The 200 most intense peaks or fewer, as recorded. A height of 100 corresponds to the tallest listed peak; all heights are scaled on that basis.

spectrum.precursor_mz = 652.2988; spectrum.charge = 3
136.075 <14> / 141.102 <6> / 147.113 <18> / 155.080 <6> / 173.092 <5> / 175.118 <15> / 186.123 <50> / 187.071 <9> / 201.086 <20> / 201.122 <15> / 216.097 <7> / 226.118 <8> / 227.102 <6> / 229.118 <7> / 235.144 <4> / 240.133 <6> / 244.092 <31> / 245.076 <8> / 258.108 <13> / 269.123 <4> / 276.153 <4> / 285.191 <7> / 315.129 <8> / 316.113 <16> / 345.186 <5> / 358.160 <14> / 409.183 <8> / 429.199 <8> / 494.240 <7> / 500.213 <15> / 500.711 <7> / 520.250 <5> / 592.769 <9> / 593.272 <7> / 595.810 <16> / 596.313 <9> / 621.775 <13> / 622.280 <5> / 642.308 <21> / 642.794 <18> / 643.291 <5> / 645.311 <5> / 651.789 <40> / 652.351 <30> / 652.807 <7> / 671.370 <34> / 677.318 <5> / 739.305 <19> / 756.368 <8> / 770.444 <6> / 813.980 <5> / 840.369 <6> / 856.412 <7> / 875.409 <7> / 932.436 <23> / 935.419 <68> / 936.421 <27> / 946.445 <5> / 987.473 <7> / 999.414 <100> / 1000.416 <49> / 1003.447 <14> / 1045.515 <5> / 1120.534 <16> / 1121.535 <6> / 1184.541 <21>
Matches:
* GGEAEDLVGKPYSQDM(+15.99)SR, confident
Elemental formula: C80H127N23O32S
Backbone bonds with an ion: 9 of 17
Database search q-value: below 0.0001
Precursor neutral mass: 1953.875 Da
Assigned peaks: immonium Y at 136.075 | y1 at 175.118 | a3 at 216.097 | b3 at 244.092 | int. GEA at 258.108 | int. VGK at 285.191 | b4 at 315.129 | int. AED at 316.113 | y3-CH4SO at 345.186 | int. EDL at 358.160 | y3 at 409.183 | int. AEDL at 429.199 | y8 2+ at 500.213 | y8 2+ M+1 at 500.711 | y10 2+ at 592.769 | y10 2+ M+1 at 593.272 | y11 2+ at 642.308 | y6 at 739.305 | y13 2+ at 756.368 | y15 2+ at 856.412 | y8-CH4SO at 935.419 | y8-CH4SO M+1 at 936.421 | y8 at 999.414 | y8 M+1 at 1000.416 | y10-CH4SO at 1120.534 | y10-CH4SO M+1 at 1121.535 | y10 at 1184.541

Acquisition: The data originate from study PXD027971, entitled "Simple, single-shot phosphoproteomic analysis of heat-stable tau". Species listed for the study: Macaca mulatta and Rattus norvegicus. Conditions of this sample: material: dorsolateral prefrontal cortex; time: 19.5 years of age; age group: aged, low tau phosphorylation; extract: heat-stable fraction, total lysate (unenriched). Protein cleavage by trypsin. What were the spectra measured on? Q Exactive.